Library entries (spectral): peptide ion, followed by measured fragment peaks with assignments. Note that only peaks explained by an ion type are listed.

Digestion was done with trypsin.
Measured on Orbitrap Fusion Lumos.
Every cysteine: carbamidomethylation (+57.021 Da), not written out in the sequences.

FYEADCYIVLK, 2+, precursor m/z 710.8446
102.055[2] [immonium E]  120.081[54] [immonium F]  129.102[4] [y1-H2O]  130.086[4] [y1-NH3]  136.076[61] [immonium Y]  147.113[11] [y1]
201.086[3] [int EA]  213.159[2] [int IV]  260.196[11] [y2]  265.118[8] [int YE-CO]  276.063[3] [int DC]  283.144[100] [a2]
293.113[9] [int YE]  296.108[2] [int CY-CO]  311.138[23] [b2]  324.100[4] [int CY]  347.101[4] [int ADC]  359.265[16] [y3]
364.153[3] [int YEA]  437.183[8] [int CYI]  439.127[9] [int DCY]  440.184[6] [b3]  472.349[8] [y4]  476.144[2] [int EADC]
510.164[6] [int ADCY]  536.251[3] [int CYIV]  552.211[8] [int DCYI]  635.412[5] [y5]  795.443[10] [y6]  910.468[16] [y7]
981.505[31] [y8]  1092.534[5] [y9-H2O]  1110.548[39] [y9]  1273.614[6] [y10]
Assignment confidence: 0.99

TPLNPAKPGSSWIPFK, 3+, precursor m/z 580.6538
120.080[4] [immonium F]  127.086[3] [int PG-CO]  129.102[42] [y1-H2O]  130.086[10] [y1-NH3]  147.113[15] [y1]  155.081[5] [int PG]
159.091[6] [immonium W]  169.096[5] [int PA]  171.112[21] [a2]  183.149[18] [int PL-CO]  199.107[13] [b2]  200.139[9] [int AK]
211.144[12] [int PL]  212.103[11] [int NP]  217.134[8] [int PF-CO]  228.134[5] [int LN]  242.113[4] [int PGS]  245.127[6] [int PF]
283.140[5] [int NPA]  294.181[21] [y2]  297.191[21] [int PAK]  312.190[12] [b3]  325.186[18] [int PLN]  391.233[64] [y3]
409.209[4] [b4-NH3]  411.233[4] [int NPAK]  426.234[18] [b4]  504.317[6] [y4]  515.224[11] [int PGSSW]  628.309[21] [int PGSSWI]
771.421[6] [y14^2]  771.929[8] [y14^2 iso1]  777.423[5] [y6]  864.461[5] [y7]  921.475[10] [y8]  1018.533[100] [y9]
1146.628[15] [y10]  1208.643[6] [a12]  1236.636[8] [b12]  1314.719[47] [y12]  1411.735[4] [y13-NH3]  1428.763[29] [y13]
1638.899[18] [y15]  1739.939[5] [precursor]
Assignment confidence: 0.99

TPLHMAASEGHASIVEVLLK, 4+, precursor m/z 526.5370
104.053[18] [immonium M]  110.071[57] [immonium H]  129.102[21] [y1-H2O]  130.086[20] [y1-NH3]  147.113[45] [y1]  171.112[15] [a2]
185.165[9] [int IV-CO]  201.123[10] [int SI]  213.159[13] [int IV]  229.117[15] [int VE]  251.150[18] [int LH]  260.196[45] [y2]
326.169[10] [b6^2]  342.201[33] [int IVE]  348.203[26] [int PLH]  373.280[29] [y3]  449.250[38] [b4]  472.350[25] [y4]
580.289[9] [b5]  601.392[50] [y5]  693.338[17] [b14-H2O^2]  700.460[34] [y6]  813.544[16] [y7]  900.574[54] [y8]
971.613[47] [y9]  1132.520[22] [b11]  1203.554[24] [b12]  1272.580[58] [b13-H2O]  1290.585[50] [b13]  1381.765[47] [y13]
1403.681[27] [b14]  1452.806[53] [y14]  1502.743[19] [b15]  1523.838[55] [y15]  1631.785[30] [b16]  1654.883[55] [y16]
1791.938[100] [y17]  1905.026[19] [y18]  2002.077[90] [y19]
Assignment confidence: 0.99